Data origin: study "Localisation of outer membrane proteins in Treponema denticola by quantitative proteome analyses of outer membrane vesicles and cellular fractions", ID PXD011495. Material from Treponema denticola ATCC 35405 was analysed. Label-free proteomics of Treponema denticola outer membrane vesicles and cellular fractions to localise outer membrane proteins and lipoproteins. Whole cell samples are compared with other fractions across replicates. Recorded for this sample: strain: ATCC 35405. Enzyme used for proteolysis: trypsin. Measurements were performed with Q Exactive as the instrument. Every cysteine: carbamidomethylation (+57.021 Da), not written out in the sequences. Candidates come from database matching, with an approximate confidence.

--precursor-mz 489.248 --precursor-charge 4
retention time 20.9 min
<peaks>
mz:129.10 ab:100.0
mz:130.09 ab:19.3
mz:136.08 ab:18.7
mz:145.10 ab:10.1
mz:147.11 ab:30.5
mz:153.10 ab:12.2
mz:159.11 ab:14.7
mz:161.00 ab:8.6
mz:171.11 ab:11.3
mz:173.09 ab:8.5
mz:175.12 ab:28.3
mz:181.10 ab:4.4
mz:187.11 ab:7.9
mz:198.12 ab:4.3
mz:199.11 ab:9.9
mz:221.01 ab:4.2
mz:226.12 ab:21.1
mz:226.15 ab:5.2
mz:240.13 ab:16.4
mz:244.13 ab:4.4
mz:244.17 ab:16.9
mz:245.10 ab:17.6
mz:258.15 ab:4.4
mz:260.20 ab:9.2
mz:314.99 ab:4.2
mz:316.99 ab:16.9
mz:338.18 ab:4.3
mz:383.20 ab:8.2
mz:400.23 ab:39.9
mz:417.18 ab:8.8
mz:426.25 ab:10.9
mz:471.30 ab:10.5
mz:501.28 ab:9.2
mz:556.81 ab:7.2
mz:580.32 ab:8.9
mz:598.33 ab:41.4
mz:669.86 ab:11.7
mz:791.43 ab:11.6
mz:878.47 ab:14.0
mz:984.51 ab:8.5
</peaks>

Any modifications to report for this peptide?
Yes, the peptide has oxidation on M2.

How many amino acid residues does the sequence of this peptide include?
Residue count: 17.

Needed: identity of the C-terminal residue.
Arginine, written R.

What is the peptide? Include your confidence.
PM[Oxidation]TAAEPQKEEKPTPQR [very high]

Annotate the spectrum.
598.33 [y5]; 400.23 [y3]; 175.12 [y1]; 226.12 [int(TAA-H2O)]; 245.10 [b2]; 501.28 [y4]; 580.32 [y5-H2O]; 417.18 [b4]; 984.51 [y8]; 383.20 [y3-NH3]; 556.81 [y9^2]; 244.13 [int(TAA)]; 181.10 [b2-CH4SO]

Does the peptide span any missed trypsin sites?
Number missed: 1, directly after K9.

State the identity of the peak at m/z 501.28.
m/z 501.28 is assigned as y4, that is, the last 4 residues (TPQR), charge 1+.